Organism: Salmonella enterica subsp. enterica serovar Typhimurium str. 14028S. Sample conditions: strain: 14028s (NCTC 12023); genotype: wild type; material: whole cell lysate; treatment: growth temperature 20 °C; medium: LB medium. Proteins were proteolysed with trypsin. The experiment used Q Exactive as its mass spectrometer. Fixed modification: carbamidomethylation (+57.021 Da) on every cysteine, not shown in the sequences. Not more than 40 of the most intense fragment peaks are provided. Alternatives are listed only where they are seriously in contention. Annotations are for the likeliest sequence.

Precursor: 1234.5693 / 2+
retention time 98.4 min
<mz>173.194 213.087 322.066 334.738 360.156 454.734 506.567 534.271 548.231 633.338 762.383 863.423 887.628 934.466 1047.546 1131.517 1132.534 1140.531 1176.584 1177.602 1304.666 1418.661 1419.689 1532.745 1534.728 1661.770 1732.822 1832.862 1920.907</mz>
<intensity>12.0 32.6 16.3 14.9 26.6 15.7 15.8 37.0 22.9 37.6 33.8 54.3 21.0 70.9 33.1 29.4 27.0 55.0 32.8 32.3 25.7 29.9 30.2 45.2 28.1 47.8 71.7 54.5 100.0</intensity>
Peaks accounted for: 213.087 is int PD, 360.156 is int PDF, 534.271 is y(4), 548.231 is b(5), 633.338 is y(5), 762.383 is y(6), 863.423 is y(7), 934.466 is y(8), 1047.546 is y(9), 1131.517 is y(20)-H2O 2+, 1140.531 is y(20) 2+, 1176.584 is y(10), 1304.666 is y(11), 1532.745 is y(13), 1661.770 is y(14), 1732.822 is y(15), 1920.907 is y(17)
Likeliest peptide: STPDFSTAENNQELATEVNCLK (confidence 99%)
Chemical formula: C102H162N28O41S
Backbone bonds with an ion: 13 of 21
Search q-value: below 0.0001
Residues the ladder does not order: S1-T2, P3-F5, S6-T7, N19-K22